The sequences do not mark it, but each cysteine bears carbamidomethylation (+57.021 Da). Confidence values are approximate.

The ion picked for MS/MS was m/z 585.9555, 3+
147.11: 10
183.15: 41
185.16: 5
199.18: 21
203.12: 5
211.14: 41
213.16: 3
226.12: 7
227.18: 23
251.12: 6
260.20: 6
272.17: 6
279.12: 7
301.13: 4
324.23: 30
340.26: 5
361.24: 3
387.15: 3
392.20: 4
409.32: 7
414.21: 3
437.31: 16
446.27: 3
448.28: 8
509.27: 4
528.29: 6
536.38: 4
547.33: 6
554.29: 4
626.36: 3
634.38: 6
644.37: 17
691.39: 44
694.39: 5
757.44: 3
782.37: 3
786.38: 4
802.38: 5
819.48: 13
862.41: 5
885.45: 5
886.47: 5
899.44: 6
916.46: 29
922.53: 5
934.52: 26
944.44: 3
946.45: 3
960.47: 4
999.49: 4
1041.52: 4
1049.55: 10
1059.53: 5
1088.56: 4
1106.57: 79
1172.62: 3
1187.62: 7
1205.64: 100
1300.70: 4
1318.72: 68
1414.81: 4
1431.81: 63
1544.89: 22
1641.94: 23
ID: FMLYPSTPQYQQPR
Certainty: strong
Not ruled out: none in contention
PTMs: none; Formula: C81H118N20O22S; Calculated mass: 1754.8450 Da; Backbone bonds with an ion: 5 of 13; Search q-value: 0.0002; Measured neutral mass: 1754.845 Da
Matched peaks: 251.12 -> a2, 272.17 -> y2, 279.12 -> b2, 392.20 -> b3, 528.29 -> y4, 802.38 -> y6-NH3, 899.44 -> y7-NH3, 916.46 -> y7
Likely co-fragmented peptide: LPIIIVGDDKGSVSTLK (3+), giving 147.11 -> y1, 211.14 -> b2, 260.20 -> y2, 324.23 -> b3, 361.24 -> y3, 437.31 -> b4, 448.28 -> y4, 634.38 -> y6, 934.52 -> y9, 1049.55 -> y10, 1106.57 -> y11, 1205.64 -> y12, 1318.72 -> y13, 1431.81 -> y14, 1544.89 -> y15, 1641.94 -> y16

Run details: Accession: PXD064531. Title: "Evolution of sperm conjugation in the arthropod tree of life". Sample details: organism: Cuerna striata; material: spermatostyles (pooled from several males); extract: SDS-PAGE gel slice, in-gel tryptic digest; fraction: gel slice 2. The protease used was trypsin. Measurements were performed with Orbitrap Fusion Lumos as the instrument.